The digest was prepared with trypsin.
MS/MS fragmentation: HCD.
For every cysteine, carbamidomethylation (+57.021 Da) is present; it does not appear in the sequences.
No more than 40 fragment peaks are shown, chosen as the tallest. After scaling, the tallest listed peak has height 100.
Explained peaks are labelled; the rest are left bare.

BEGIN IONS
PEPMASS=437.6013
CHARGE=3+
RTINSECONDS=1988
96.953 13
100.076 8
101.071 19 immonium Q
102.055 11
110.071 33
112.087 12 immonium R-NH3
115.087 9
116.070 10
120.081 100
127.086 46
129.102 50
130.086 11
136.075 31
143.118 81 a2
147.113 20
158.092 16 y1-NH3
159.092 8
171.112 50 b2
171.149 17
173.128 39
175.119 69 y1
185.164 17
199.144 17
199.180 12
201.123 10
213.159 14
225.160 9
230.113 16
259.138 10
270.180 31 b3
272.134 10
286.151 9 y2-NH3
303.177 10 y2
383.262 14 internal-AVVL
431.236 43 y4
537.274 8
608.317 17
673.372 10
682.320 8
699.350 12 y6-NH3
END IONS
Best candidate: VAVVLLNK(carb)GAQR (confidence 40%)